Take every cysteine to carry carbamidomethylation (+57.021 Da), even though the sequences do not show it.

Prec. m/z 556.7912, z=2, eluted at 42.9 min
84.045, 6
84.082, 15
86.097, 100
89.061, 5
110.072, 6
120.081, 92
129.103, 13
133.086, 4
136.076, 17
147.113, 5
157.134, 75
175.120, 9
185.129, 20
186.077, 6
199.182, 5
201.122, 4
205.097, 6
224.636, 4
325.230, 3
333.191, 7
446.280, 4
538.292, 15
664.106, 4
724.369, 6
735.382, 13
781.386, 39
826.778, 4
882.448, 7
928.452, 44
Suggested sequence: AIFGS(+27.99)YLASR (prob. 85%); other (prob. 15%)
Molecular formula: C51H77N13O15
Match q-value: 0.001
Species: Sordaria macrospora
Marked peaks: 86.10 = immonium L/I, 120.08 = immonium F, 136.08 = immonium Y, 157.13 = a2, 175.12 = y1, 185.13 = b2, 205.10 = internal FG, 333.19 = y3, 446.28 = y4, 724.37 = y6, 781.39 = y7, 928.45 = y8

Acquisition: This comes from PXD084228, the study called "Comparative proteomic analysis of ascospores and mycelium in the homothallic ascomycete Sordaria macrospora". Species sampled: Sordaria macrospora. Recorded for this sample: genotype: wild type; medium: SWG medium. The digest was prepared with trypsin. Note that the data were acquired on Q Exactive HF with HCD fragmentation.